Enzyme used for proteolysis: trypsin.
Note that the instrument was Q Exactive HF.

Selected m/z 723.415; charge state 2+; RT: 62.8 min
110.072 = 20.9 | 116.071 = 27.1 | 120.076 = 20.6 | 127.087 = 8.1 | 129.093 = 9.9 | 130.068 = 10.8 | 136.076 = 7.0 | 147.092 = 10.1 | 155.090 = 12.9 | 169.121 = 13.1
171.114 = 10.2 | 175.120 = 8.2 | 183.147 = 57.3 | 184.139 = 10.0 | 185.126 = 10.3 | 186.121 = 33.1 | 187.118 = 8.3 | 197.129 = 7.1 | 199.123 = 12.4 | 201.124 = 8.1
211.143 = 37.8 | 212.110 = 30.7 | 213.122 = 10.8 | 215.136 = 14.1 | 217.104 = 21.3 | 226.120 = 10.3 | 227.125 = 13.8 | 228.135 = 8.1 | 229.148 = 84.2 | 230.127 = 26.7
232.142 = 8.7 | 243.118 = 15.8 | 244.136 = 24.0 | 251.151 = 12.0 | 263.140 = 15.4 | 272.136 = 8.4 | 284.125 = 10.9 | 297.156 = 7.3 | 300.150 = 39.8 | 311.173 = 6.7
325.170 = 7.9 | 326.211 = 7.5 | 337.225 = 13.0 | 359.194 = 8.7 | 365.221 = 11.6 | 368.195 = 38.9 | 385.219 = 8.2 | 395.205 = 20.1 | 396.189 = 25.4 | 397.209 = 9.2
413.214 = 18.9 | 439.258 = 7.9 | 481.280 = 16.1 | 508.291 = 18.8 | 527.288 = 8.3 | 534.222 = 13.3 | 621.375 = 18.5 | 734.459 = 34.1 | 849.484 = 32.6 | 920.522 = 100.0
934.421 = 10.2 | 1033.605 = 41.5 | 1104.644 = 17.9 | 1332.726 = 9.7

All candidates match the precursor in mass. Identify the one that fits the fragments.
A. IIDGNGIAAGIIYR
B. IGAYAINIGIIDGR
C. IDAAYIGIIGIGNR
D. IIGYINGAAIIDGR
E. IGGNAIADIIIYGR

It's E: IGGNAIADIIIYGR. Matched b and y fragment ions: 3 for A, 4 for B, 3 for C, 3 for D and 14 for E.

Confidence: 0.90
Fragment matches: y1 175.12, y2 232.14, y3 395.21, y4 508.29, y5 621.38, y6 734.46, y7 849.48, y8 920.52, y9 1033.61, y10 1104.64, y13 1332.73, b2 171.11, b3 228.14, b5 413.21, b5-NH3 396.19, a5 385.22, Imm-Y 136.08